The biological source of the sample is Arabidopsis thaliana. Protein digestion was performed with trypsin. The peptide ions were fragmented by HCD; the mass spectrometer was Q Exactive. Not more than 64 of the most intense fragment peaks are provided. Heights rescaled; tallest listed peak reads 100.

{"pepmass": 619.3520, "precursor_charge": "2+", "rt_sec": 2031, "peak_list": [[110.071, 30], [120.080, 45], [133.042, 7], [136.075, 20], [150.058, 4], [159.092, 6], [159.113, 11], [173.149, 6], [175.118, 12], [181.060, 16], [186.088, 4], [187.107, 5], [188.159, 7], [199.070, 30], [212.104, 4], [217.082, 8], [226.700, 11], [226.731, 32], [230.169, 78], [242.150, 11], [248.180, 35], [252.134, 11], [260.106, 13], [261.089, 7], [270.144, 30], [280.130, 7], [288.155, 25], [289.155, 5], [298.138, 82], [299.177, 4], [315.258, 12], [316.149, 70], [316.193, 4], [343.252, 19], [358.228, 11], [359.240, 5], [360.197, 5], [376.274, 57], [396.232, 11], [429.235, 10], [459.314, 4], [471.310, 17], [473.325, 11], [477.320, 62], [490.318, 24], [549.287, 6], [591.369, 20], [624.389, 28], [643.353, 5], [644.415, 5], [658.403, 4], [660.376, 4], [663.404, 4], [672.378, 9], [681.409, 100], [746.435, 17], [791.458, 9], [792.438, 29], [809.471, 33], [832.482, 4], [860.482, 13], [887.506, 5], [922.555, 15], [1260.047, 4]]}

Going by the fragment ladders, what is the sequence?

Since the precursor at m/z 619.3520 has charge 2+, its neutral mass is 1236.689 Da.

Take water plus a proton (19.018) as the start and read the y series from the C-terminus:
y1 376.274: +357.256 = K(+229.16)
y2 477.320: +101.046 = T
y3 624.389: +147.069 = F
y4 681.409: +57.020 = G
y5 809.471: +128.062 = Q
y6 922.555: +113.084 = L/I
From the final y ion to the full peptide (MH+): 315.14 = a gap, perhaps E + W

b ions, from the N-terminus, starting at a proton (1.007):
b2 217.082: +216.075 = a gap, perhaps D + T, or E + S
b3 316.149: +99.067 = V
b4 429.235: +113.086 = L/I

These singly charged ions give only part of the sequence: [216.075]VLQGFTK[TMT6plex]. Mass does not tell L from I, so L stands for either.

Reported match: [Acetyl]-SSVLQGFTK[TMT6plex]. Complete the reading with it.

216.075 Da is [Acetyl]-SS, whose residues add up to 216.075.
The whole peptide comes to 1236.692 Da, against 1236.689 measured.

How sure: 0.99
Matched peaks:
- 120.080: imm F
- 159.113: int. SV-CO
- 186.088: int. QG
- 187.107: int. SV
- 199.070: b2-H2O
- 217.082: b2
- 230.169: whole tag
- 242.150: int. LQ
- 288.155: a3
- 289.155: a3 13C
- 298.138: b3-H2O
- 316.149: b3
- 376.274: y1
- 396.232: y5-H2O^2
- 429.235: b4
- 459.314: y2-H2O
- 477.320: y2
- 624.389: y3
- 663.404: y4-H2O
- 681.409: y4
- 791.458: y5-H2O
- 792.438: y5-NH3
- 809.471: y5
- 922.555: y6